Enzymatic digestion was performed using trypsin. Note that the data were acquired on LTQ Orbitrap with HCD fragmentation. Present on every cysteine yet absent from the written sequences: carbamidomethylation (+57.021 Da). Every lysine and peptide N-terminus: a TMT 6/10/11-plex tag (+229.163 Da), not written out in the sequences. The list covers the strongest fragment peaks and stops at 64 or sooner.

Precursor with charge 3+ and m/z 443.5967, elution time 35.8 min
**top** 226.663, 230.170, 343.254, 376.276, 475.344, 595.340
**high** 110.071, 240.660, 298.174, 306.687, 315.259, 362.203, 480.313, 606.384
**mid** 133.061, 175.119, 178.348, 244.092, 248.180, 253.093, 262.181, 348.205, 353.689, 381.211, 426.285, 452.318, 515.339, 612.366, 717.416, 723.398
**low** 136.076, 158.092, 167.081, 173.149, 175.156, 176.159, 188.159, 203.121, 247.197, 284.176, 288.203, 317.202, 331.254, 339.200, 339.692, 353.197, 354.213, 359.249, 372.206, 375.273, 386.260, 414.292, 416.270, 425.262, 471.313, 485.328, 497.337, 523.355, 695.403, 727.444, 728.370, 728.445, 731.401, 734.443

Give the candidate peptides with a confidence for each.
1. LHDQMVK | 99%

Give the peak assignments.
[(110.071, "H immonium"), (230.170, "intact tag"), (240.660, "b2²⁺"), (244.092, "internal DQ"), (253.093, "internal HD"), (298.174, "b3²⁺"), (315.259, "a1"), (343.254, "b1"), (353.197, "b4-H2O²⁺"), (353.689, "b4-NH3²⁺"), (359.249, "y1-NH3"), (362.203, "b4²⁺"), (376.276, "y1"), (452.318, "a2"), (475.344, "y2"), (480.313, "b2"), (595.340, "b3"), (606.384, "y3"), (695.403, "a4"), (717.416, "y4-NH3"), (723.398, "b4"), (734.443, "y4")]

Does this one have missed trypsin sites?
No site was missed.

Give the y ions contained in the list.
y1, y2, y3 and y4.